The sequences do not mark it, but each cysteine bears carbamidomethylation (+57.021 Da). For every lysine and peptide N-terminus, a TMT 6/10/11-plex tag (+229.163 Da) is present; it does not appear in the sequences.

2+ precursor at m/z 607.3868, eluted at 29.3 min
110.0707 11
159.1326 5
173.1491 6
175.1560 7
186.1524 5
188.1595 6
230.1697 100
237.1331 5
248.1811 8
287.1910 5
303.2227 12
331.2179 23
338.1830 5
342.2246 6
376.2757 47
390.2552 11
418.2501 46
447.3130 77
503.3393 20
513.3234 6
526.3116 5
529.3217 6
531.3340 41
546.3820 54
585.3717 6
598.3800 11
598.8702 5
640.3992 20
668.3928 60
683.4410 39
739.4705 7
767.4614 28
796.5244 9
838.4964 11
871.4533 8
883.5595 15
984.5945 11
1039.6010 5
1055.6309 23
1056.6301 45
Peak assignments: 376.2757 [y(1) +K], 447.3130 [y(2) +A], 546.3820 [y(3) +V], 683.4410 [y(4) +H], 342.2246 [y(4)(2+)], 796.5244 [y(5) +L], 883.5595 [y(6) +S], 331.2179 [b(1) +T], 418.2501 [b(2) +S], 531.3340 [b(3) +L], 668.3928 [b(4) +H], 767.4614 [b(5) +V], 838.4964 [b(6) +A], 513.3234 [b(3)-H2O], 303.2227 [a(1)], 390.2552 [a(2)], 503.3393 [a(3)], 640.3992 [a(4)], 739.4705 [a(5)], 598.3800 [prec-H2O(2+)], 598.8702 [prec-NH3(2+)], 237.1331 [internal HV], 338.1830 [internal SLH], 110.0707 [imm(H)], 230.1697 [tag ion]
Proposed sequence: TSLHVAK 99%
Modified residues: only the fixed ones; Molecular formula: C49[13C]8H98N12[15N]2O14; Theoretical neutral mass: 1212.7596 Da; Cleavages seen: 6 of 6; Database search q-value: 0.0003; Stretches of unproven order: none

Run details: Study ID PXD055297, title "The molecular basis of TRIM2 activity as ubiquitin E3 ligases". Species in the dataset: Homo sapiens and Mus musculus. The sample: method: TMT isobaric labelling, high pH reversed-phase fractionation, nanoLC-MS/MS DDA; fraction: fraction 3. Proteins were subjected to digestion with trypsin. Precursor fragmentation: HCD.